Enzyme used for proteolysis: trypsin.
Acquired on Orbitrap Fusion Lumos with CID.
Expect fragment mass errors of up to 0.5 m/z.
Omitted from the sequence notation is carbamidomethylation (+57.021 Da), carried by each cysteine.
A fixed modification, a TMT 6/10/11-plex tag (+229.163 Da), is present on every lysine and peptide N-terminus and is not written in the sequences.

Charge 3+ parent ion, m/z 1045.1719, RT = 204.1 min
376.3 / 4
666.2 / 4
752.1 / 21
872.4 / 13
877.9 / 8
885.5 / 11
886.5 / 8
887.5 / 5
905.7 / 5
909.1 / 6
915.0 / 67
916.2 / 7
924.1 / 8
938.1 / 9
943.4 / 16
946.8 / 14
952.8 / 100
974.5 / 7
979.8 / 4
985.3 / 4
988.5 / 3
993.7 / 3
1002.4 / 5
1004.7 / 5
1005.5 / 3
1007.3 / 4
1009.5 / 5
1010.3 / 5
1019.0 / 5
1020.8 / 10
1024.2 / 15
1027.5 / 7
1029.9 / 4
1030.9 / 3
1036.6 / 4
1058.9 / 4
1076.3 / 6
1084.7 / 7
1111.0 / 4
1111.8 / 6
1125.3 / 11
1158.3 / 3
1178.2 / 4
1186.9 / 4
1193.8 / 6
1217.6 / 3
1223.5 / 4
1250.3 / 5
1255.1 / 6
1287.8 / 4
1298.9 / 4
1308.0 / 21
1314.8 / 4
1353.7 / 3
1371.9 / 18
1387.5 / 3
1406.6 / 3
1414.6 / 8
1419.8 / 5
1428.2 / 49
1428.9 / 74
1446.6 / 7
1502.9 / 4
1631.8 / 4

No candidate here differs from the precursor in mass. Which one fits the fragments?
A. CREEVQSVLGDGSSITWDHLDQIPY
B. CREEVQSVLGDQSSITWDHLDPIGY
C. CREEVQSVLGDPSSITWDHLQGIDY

Candidate A, CREEVQSVLGDGSSITWDHLDQIPY. Matched ions (b and y): 17 for A, 7 for B and 7 for C.

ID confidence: 0.99
Annotation: 952.8 (b(23)+++); 915.0 (b(22)+++ or b(15)-H2O++); 1428.2 (b(23)++); 752.1 (b(11)++); 1308.0 (b(21)++); 1371.9 (b(22)++); 946.8 (b(23)-H2O+++ or b(23)-NH3+++); 872.4 (b(21)+++); 1125.3 (b(18)++); 885.5 (y(7)); 924.1 (b(15)++); 974.5 (b(16)++); 1193.8 (b(19)++); 1250.3 (b(20)++); 1502.9 (b(11)); 1631.8 (y(14)); 1287.8 (y(10)); 1217.6 (b(8))